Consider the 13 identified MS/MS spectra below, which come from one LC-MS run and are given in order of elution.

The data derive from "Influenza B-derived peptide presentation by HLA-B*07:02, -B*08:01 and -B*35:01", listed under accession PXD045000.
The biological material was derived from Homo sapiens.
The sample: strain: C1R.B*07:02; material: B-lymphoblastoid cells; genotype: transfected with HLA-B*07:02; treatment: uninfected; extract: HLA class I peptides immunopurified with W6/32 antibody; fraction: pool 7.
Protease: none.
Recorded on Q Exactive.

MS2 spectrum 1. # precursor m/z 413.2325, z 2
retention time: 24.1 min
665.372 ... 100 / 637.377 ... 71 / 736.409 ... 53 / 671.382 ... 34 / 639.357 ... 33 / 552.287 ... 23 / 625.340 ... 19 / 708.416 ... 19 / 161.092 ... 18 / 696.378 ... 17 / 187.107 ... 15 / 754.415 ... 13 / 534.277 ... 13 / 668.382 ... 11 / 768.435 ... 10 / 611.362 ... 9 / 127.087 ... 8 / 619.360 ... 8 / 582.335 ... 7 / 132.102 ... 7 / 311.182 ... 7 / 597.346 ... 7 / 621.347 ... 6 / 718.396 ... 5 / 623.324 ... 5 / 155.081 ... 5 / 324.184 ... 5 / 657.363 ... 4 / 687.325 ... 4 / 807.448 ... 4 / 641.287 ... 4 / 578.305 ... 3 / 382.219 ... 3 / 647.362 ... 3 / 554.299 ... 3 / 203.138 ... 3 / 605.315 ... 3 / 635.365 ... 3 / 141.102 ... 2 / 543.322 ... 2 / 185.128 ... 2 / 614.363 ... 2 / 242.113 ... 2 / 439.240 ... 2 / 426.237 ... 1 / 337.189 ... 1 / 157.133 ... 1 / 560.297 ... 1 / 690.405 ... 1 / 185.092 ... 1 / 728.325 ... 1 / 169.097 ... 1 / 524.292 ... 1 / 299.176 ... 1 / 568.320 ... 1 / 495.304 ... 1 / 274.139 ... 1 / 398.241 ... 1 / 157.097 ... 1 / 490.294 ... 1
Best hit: GPRAGLSPA
Reliability: very high, 99%
Backbone bonds with an ion: 8 of 8
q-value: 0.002
Interpreted peaks:
| m/z | ion |
|---|---|
| 187.107 | y2 |
| 274.139 | y3 |
| 671.382 | y7 |
| 768.435 | y8 |
| 155.081 | b2 |
| 311.182 | b3 |
| 382.219 | b4 |
| 439.240 | b5 |
| 639.357 | b7 |
| 736.409 | b8 |
| 169.097 | y2-H2O |
| 426.237 | y5-H2O |
| 621.347 | b7-H2O |
| 718.396 | b8-H2O |
| 127.087 | a2 |
| 611.362 | a7 |
| 708.416 | a8 |
| 495.304 | int(PRAGL) |
| 582.335 | int(PRAGLS) |

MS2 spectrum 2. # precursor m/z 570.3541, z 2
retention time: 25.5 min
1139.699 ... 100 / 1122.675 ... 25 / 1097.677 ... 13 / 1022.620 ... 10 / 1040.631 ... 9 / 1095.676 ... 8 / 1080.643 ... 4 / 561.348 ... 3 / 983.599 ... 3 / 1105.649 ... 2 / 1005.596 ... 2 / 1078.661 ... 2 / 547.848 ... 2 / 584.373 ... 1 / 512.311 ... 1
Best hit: RPRRTILEV
Reliability: high, 90%
Backbone bonds with an ion: 2 of 8
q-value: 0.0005
Interpreted peaks:
| m/z | ion |
|---|---|
| 983.599 | y8 |
| 1022.620 | b8 |
| 1005.596 | b8-NH3 |
| 561.348 | parent-H2O²⁺ |
| 1139.699 | parent |

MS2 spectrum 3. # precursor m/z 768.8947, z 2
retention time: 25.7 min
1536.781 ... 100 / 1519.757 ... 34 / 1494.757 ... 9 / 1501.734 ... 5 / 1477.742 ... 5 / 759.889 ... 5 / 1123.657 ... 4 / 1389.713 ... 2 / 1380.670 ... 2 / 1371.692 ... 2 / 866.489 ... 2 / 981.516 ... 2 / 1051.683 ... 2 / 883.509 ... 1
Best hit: RPYHRRDYGVAF
Reliability: high, 90%
Backbone bonds with an ion: 4 of 11
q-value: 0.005
Interpreted peaks:
| m/z | ion |
|---|---|
| 1380.670 | y11 |
| 866.489 | b6 |
| 981.516 | b7 |
| 1371.692 | b11 |
| 759.889 | parent-H2O²⁺ |
| 1536.781 | parent |

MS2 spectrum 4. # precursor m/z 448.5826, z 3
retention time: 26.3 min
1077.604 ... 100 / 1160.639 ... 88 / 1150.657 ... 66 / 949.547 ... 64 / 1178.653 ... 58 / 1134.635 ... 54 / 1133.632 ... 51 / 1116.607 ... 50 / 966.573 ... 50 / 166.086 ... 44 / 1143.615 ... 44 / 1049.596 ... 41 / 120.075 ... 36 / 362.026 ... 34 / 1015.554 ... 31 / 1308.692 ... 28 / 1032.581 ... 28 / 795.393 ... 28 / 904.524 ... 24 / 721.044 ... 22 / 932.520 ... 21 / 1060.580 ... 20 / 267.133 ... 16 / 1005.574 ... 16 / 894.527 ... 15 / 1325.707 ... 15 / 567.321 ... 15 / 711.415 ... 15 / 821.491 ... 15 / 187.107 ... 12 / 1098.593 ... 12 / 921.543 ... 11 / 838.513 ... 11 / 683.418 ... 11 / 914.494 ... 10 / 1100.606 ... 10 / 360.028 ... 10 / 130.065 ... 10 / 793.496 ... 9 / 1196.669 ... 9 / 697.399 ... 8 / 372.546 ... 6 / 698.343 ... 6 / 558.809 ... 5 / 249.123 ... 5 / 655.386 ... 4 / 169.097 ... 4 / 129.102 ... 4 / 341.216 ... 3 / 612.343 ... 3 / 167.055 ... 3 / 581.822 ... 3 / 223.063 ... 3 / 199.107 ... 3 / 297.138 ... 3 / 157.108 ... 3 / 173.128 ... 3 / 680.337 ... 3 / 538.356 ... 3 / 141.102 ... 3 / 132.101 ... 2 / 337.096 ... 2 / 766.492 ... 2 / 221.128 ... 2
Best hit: RPRKPWQQTF
Reliability: very high, 99%
Backbone bonds with an ion: 5 of 9
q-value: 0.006
Interpreted peaks:
| m/z | ion |
|---|---|
| 166.086 | y1 |
| 267.133 | y2 |
| 538.356 | b4 |
| 821.491 | b6 |
| 949.547 | b7 |
| 1077.604 | b8 |
| 1178.653 | b9 |
| 249.123 | y2-H2O |
| 932.520 | b7-NH3 |
| 1060.580 | b8-NH3 |
| 1160.639 | b9-H2O |
| 793.496 | a6 |
| 1150.657 | a9 |

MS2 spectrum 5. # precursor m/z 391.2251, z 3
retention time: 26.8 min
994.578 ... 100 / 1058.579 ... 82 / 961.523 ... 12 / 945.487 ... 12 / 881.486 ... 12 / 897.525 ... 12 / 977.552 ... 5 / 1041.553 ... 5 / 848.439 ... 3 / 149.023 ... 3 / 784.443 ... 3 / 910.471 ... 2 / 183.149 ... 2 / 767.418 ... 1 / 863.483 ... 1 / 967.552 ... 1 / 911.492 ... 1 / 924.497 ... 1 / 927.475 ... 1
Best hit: IPLM[Oxidation]RQREL
Reliability: high, 90%
Backbone bonds with an ion: 3 of 8
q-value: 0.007
Interpreted peaks:
| m/z | ion |
|---|---|
| 848.439 | y6 |
| 961.523 | y7 |
| 1058.579 | y8 |
| 784.443 | y6-CH4SO |
| 897.525 | y7-CH4SO |
| 994.578 | y8-CH4SO |
| 1041.553 | y8-NH3 |
| 183.149 | a2 |

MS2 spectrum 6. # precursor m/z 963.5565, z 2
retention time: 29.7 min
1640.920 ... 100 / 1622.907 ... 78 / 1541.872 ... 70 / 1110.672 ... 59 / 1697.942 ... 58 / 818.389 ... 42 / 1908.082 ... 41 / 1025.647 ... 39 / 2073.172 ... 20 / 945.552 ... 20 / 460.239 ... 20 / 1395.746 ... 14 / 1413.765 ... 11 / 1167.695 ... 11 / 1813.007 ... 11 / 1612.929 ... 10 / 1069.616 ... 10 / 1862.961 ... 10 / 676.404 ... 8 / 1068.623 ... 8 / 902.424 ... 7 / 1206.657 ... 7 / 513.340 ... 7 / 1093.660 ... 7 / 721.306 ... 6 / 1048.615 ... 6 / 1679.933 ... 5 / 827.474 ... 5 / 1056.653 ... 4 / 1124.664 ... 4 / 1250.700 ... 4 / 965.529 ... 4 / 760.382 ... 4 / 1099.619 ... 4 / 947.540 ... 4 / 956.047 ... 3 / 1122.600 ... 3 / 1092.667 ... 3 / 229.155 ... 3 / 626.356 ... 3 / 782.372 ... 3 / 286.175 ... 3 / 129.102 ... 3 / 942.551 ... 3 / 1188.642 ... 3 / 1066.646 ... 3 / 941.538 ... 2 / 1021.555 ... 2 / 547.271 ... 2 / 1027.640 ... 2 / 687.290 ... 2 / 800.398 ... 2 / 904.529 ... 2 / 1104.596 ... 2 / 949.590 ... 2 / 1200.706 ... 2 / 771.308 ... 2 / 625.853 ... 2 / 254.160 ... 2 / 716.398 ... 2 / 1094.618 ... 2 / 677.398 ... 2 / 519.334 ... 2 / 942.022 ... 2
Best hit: AAQSLRSLHGTKYKVGPI
Reliability: high, 90%
Backbone bonds with an ion: 7 of 17
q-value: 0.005
Interpreted peaks:
| m/z | ion |
|---|---|
| 229.155 | y2 |
| 286.175 | y3 |
| 513.340 | y5 |
| 676.404 | y6 |
| 1099.619 | y10 |
| 827.474 | b8 |
| 1021.555 | b10 |
| 1122.600 | b11 |
| 1250.700 | b12 |
| 625.853 | b12²⁺ |
| 1413.765 | b13 |
| 1640.920 | b15 |
| 1697.942 | b16 |
| 1104.596 | b11-H2O |
| 1395.746 | b13-H2O |
| 1622.907 | b15-H2O |
| 1679.933 | b16-H2O |
| 1612.929 | a15 |
| 626.356 | b12²⁺ isotope |

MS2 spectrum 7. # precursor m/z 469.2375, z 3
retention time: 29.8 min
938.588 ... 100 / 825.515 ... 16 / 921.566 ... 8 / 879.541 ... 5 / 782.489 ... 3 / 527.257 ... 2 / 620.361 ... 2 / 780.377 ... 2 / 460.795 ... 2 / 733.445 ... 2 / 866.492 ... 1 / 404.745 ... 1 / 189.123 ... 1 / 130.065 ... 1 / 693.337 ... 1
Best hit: RPDASVSSHRFF
Reliability: high, 90%
Backbone bonds with an ion: 3 of 11
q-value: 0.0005
Interpreted peaks:
| m/z | ion |
|---|---|
| 693.337 | y5 |
| 780.377 | y6 |
| 527.257 | b5 |

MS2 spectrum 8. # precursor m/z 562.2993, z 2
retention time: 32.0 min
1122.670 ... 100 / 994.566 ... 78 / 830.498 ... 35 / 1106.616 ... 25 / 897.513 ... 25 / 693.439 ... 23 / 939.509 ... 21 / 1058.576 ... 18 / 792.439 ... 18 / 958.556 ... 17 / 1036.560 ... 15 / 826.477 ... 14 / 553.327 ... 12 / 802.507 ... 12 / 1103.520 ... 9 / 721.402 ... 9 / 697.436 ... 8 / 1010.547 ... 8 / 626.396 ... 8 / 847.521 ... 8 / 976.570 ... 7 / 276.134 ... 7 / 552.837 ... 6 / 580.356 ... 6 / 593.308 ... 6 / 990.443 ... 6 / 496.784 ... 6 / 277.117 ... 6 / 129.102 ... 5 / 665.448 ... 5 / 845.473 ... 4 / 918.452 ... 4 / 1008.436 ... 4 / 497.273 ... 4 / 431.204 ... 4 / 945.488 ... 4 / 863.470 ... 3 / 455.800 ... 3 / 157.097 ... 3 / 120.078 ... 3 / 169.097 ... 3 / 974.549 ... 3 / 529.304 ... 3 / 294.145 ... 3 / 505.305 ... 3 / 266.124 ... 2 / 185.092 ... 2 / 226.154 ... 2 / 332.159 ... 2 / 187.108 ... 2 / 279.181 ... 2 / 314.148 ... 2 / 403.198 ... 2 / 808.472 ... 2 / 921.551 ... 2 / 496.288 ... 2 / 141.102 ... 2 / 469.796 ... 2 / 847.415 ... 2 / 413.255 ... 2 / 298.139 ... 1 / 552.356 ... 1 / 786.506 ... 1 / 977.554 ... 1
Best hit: SPFAKIRSSM
Reliability: high, 90%
Backbone bonds with an ion: 6 of 9
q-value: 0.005
Interpreted peaks:
| m/z | ion |
|---|---|
| 593.308 | y5 |
| 721.402 | y6 |
| 792.439 | y7 |
| 939.509 | y8 |
| 1036.560 | y9 |
| 185.092 | b2 |
| 332.159 | b3 |
| 403.198 | b4 |
| 974.549 | b9 |
| 314.148 | b3-H2O |
| 157.097 | a2 |
Apparently also in the isolation window: KPAEAPRLQL (2+, m/z 561.84): b2 226.154, b5 497.273, y5 626.396, y6 697.436, y7 826.477, y8 897.513, y9 994.566

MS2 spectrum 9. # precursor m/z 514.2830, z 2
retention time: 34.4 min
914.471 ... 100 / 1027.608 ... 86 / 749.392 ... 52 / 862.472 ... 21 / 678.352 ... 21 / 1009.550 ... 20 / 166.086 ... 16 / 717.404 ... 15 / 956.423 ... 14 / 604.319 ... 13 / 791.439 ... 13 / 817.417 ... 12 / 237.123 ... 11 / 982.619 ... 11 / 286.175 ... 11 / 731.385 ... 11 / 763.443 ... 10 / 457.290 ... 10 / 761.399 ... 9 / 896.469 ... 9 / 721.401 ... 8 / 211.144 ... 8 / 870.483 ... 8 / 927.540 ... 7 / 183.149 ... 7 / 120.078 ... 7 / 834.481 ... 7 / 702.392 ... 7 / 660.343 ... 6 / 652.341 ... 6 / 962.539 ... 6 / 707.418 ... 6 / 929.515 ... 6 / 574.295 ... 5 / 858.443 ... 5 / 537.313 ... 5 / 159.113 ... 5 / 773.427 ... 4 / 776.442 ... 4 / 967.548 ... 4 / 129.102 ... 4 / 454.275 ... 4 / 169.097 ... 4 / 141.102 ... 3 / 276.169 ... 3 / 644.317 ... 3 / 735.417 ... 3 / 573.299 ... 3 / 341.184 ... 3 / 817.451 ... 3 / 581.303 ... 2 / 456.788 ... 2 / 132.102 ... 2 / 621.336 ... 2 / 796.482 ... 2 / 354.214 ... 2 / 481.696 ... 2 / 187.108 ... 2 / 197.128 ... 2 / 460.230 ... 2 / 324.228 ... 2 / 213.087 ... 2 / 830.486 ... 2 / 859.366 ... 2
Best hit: LPDKHSLAF
Reliability: very high, 99%
Backbone bonds with an ion: 7 of 8
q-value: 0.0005
Interpreted peaks:
| m/z | ion |
|---|---|
| 166.086 | y1 |
| 237.123 | y2 |
| 574.295 | y5 |
| 702.392 | y6 |
| 817.417 | y7 |
| 914.471 | y8 |
| 211.144 | b2 |
| 678.352 | b6 |
| 791.439 | b7 |
| 862.472 | b8 |
| 660.343 | b6-H2O |
| 773.427 | b7-H2O |
| 183.149 | a2 |
| 763.443 | a7 |
| 834.481 | a8 |
| 341.184 | int(PDK) |
| 120.078 | F immonium |

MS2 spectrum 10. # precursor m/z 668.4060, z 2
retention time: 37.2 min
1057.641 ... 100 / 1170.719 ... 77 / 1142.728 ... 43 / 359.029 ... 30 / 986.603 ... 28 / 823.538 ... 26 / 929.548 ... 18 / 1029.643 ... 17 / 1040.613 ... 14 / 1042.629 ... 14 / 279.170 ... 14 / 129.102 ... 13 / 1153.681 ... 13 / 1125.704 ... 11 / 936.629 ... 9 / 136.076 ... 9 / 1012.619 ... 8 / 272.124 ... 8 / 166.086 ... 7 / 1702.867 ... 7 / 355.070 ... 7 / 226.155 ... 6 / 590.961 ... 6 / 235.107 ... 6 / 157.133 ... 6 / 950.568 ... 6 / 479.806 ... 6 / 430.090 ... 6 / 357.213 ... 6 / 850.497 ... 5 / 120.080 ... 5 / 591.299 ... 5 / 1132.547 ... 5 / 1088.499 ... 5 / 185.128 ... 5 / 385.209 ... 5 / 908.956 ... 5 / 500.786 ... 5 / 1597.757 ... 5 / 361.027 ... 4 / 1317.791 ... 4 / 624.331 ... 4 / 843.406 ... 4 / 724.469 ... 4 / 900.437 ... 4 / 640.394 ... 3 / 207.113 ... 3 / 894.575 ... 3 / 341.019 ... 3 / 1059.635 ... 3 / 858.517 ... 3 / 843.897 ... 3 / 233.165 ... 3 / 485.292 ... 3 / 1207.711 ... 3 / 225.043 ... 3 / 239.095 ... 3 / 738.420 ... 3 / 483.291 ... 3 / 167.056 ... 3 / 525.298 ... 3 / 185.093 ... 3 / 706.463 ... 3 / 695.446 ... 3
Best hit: KPKEKLVYAIF
Reliability: very high, 99%
Backbone bonds with an ion: 8 of 10
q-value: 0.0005
Interpreted peaks:
| m/z | ion |
|---|---|
| 166.086 | y1 |
| 279.170 | y2 |
| 1207.711 | y10 |
| 226.155 | b2 |
| 483.291 | b4 |
| 724.469 | b6 |
| 823.538 | b7 |
| 986.603 | b8 |
| 1057.641 | b9 |
| 1170.719 | b10 |
| 706.463 | b6-H2O |
| 485.292 | b8-NH3²⁺ |
| 1040.613 | b9-NH3 |
| 1029.643 | a9 |
| 1142.728 | a10 |
| 157.133 | int(AI-CO) |
| 185.128 | int(AI) |
| 207.113 | int(YA-CO) |
| 235.107 | int(YA) |
| 695.446 | int(PKEKLV) |
| 120.080 | F immonium |
| 136.076 | Y immonium |

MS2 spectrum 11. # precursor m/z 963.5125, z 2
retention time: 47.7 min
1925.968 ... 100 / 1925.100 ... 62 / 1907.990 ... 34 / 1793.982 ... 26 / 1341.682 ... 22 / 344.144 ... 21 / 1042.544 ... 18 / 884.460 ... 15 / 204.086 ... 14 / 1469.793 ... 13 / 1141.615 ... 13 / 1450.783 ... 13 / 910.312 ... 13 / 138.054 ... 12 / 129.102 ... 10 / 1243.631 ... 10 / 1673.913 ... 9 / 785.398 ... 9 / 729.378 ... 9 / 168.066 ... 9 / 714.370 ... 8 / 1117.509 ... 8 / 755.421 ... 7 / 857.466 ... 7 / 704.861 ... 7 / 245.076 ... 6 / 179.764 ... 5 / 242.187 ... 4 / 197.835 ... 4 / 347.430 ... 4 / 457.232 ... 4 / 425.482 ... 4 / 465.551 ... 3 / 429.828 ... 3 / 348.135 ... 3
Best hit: EDVLKEAVANKGPVSVGVD
Reliability: very high, 99%
Backbone bonds with an ion: 10 of 18
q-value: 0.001
Interpreted peaks:
| m/z | ion |
|---|---|
| 729.378 | y8 |
| 857.466 | y9 |
| 1042.544 | y11 |
| 1141.615 | y12 |
| 1341.682 | y14 |
| 1469.793 | y15 |
| 245.076 | b2 |
| 344.144 | b3 |
| 457.232 | b4 |
| 714.370 | b6 |
| 785.398 | b7 |
| 884.460 | b8 |
| 1450.783 | b14 |

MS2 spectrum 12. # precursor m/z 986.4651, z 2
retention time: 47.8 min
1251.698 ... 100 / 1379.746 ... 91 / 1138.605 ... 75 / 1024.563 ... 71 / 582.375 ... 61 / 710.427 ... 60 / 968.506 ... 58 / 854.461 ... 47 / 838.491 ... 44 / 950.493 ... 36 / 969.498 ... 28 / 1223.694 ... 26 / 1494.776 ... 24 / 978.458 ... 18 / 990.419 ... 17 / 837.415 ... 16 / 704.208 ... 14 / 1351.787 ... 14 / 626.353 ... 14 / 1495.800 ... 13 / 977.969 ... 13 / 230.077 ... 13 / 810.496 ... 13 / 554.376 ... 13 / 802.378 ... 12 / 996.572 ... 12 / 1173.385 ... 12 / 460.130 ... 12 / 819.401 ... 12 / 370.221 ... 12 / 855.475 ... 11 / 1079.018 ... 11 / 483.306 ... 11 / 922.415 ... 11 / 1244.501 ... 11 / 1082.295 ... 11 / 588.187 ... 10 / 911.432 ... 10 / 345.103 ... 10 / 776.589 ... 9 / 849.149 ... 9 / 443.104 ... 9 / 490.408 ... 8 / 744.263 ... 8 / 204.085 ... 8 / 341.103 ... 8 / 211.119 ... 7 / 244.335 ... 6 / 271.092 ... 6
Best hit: VNRIVQQWNLQDNDDD
Reliability: very high, 99%
Backbone bonds with an ion: 10 of 15
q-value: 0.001
Interpreted peaks:
| m/z | ion |
|---|---|
| 370.221 | b3 |
| 483.306 | b4 |
| 582.375 | b5 |
| 710.427 | b6 |
| 838.491 | b7 |
| 1024.563 | b8 |
| 1138.605 | b9 |
| 1251.698 | b10 |
| 626.353 | b10²⁺ |
| 1379.746 | b11 |
| 1494.776 | b12 |
| 460.130 | y4-H2O |
| 704.208 | y6-NH3 |
| 1244.501 | y10-H2O |
| 911.432 | b15-NH3²⁺ |
| 554.376 | a5 |
| 810.496 | a7 |
| 996.572 | a8 |
| 230.077 | int(DN) |
| 345.103 | int(DND) |

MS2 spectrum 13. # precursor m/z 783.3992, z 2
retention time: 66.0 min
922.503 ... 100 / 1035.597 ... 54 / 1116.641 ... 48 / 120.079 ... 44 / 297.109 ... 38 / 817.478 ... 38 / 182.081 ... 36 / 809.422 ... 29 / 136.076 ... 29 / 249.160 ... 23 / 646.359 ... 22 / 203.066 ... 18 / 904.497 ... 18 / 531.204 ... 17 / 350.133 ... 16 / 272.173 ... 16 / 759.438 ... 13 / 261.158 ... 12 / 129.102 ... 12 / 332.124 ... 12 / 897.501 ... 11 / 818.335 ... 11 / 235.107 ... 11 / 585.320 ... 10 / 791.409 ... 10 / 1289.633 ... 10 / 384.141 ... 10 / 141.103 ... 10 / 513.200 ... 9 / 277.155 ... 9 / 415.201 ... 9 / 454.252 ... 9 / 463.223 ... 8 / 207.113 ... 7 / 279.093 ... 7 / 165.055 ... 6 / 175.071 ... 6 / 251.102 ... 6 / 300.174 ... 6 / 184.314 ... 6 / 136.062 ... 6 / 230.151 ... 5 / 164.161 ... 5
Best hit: YITKMTAIIFSDY
Reliability: very high, 99%
Backbone bonds with an ion: 7 of 12
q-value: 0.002
Interpreted peaks:
| m/z | ion |
|---|---|
| 182.081 | y1 |
| 297.109 | y2 |
| 384.141 | y3 |
| 531.204 | y4 |
| 1289.633 | y11 |
| 277.155 | b2 |
| 809.422 | b7 |
| 922.503 | b8 |
| 1035.597 | b9 |
| 279.093 | y2-H2O |
| 513.200 | y4-H2O |
| 791.409 | b7-H2O |
| 904.497 | b8-H2O |
| 249.160 | a2 |
| 175.071 | int(SD-CO) |
| 203.066 | int(SD) |
| 207.113 | int(FS-CO) |
| 230.151 | int(TK) |
| 235.107 | int(FS) |
| 261.158 | int(IF) |
| 332.124 | int(FSD-H2O) |
| 350.133 | int(FSD) |
| 120.079 | F immonium |
| 136.076 | Y immonium |